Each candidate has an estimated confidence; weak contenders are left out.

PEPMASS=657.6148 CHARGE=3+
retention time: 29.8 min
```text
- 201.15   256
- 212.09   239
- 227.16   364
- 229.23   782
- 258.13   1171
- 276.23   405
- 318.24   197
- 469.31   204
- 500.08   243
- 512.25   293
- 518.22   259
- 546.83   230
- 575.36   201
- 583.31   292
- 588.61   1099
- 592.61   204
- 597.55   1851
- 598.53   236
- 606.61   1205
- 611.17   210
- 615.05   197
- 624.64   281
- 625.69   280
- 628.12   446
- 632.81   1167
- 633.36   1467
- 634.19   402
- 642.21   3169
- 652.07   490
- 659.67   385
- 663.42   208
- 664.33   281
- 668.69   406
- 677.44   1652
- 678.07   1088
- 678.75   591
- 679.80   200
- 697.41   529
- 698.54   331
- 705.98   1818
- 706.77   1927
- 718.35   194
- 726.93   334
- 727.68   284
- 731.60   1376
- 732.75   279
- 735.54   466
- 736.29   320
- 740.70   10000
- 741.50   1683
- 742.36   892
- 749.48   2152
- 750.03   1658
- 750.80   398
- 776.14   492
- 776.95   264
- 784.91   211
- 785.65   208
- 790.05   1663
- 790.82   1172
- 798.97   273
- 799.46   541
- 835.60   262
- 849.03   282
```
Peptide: DDDGHGTHTSSTAAGSVVEGA
Estimated confidence: 0.99
Mods: none
Formula: C77H119N25O36
Monoisotopic mass: 1969.8250 Da
Precursor mass error: -1.2 ppm
Backbone bonds with an ion: 8 of 20
Neutral mass: 1969.823 Da
Termini: one end was not made by the enzyme
Fragment ions:
y3: 276.23
y17 2+: 784.91
b12 2+: 606.61
b13 2+: 642.21
b14 2+: 677.44
b15 2+: 705.98
b16 2+: 749.48
b17 2+: 798.97
y3-H2O: 258.13
b13-H2O 2+: 632.81
b16-H2O 2+: 740.70
b17-H2O 2+: 790.05

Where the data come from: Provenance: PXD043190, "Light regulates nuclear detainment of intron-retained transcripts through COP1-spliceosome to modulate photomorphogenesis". The sample was sourced from Arabidopsis thaliana. Experimental condition: genotype: DCS4 overexpression (Flag tag); treatment: immunoprecipitation bait DCS4 (Flag tag). Proteolytic enzyme: trypsin. Setup: Orbitrap Fusion, HCD. Fragment m/z values are accurate only to about 0.5.